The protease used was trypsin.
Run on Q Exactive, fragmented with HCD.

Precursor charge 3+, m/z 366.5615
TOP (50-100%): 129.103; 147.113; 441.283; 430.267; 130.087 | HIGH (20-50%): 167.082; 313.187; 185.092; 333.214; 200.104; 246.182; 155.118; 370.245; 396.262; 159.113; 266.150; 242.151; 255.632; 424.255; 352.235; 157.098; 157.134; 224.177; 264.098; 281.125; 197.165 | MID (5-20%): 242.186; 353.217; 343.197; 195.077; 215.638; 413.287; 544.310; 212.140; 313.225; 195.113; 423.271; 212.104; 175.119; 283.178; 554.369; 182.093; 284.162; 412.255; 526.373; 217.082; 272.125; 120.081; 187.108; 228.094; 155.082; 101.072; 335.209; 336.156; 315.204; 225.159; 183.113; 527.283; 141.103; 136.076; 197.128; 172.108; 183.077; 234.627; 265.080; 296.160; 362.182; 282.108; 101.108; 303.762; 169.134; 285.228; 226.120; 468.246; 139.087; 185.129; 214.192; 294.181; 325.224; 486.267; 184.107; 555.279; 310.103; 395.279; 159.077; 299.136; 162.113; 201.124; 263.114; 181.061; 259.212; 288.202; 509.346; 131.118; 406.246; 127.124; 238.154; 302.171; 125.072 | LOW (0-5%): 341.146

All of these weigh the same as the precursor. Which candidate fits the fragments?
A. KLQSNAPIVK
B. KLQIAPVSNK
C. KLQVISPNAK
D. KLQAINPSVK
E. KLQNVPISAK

D, peptide KLQAINPSVK.

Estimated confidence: 99%
Peaks accounted for: Q immonium = 101.072, a1+ = 101.108, y1-H2O+ = 129.103, y1-NH3+ = 130.087, y1+ = 147.113, b4-H2O++ = 212.140, a2+ = 214.192, y4++ = 215.638, b2-H2O+ = 224.177, b2-NH3+ = 225.159, b2+ = 242.186, y2+ = 246.182, internal-PSV-H2O = 266.150, internal-NPS-H2O = 281.125, internal-PSV = 284.162, internal-NPS = 299.136, internal-LQA = 313.187, y3-H2O+ = 315.204, y3+ = 333.214, b3-H2O+ = 352.235, b3-NH3+ = 353.217, b3+ = 370.245, y4-H2O+ = 412.255, a4+ = 413.287, b4-H2O+ = 423.271, b4-NH3+ = 424.255, y4+ = 430.267, b4+ = 441.283, a5+ = 526.373, y5-NH3+ = 527.283, y5+ = 544.310, b5+ = 554.369